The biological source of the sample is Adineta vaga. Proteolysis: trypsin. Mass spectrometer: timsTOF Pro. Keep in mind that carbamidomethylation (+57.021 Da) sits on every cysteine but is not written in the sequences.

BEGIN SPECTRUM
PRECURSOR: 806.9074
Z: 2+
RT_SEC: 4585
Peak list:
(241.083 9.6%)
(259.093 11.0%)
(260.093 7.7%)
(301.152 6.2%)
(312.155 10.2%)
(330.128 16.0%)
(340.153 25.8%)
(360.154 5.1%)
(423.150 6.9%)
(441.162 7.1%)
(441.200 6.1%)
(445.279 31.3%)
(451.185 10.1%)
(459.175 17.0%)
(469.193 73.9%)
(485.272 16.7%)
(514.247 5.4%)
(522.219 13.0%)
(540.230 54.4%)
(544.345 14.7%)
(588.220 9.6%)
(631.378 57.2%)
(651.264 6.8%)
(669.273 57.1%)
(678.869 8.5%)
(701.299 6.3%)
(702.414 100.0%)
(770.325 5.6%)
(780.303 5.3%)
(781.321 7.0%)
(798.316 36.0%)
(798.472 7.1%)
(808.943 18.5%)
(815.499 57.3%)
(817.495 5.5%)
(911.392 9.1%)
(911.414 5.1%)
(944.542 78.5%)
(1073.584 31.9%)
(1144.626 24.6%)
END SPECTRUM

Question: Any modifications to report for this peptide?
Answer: Yes: cyclisation to pyroglutamate on the N-terminus.

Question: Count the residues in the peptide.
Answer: 15 residues.

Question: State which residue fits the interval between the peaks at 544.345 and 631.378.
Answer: The peaks are 87.033 apart, matching serine (S) with residue mass 87.032.

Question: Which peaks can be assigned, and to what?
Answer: 445.28 y4 | 544.35 y5 +V | 631.38 y6 +S | 702.41 y7 +A | 815.50 y8 +I | 944.54 y9 +E | 1073.58 y10 +E | 1144.63 y11 +A | 340.15 b3 +[Gln->pyro-Glu]-QVE | 469.19 b4 +E | 540.23 b5 +A | 669.27 b6 +E | 798.32 b7 +E | 911.39 b8 +I | 798.47 y8-NH3 | 451.19 b4-H2O | 522.22 b5-H2O | 651.26 b6-H2O | 780.30 b7-H2O | 312.16 a3 | 441.20 a4 | 770.33 a7 | 241.08 internal EE-H2O | 259.09 internal EE | 301.15 internal SVN | 330.13 internal EEA | 459.18 internal EEAE

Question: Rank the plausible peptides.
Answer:
- [Gln->pyro-Glu]-QVEEAEEIASVNLAK	0.99

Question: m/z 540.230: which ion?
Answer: The signal at m/z 540.230 is annotated b5: the first 5 residues (QVEEA), charge 1+.

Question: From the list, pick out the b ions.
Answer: b3, b4, b5, b6, b7 and b8.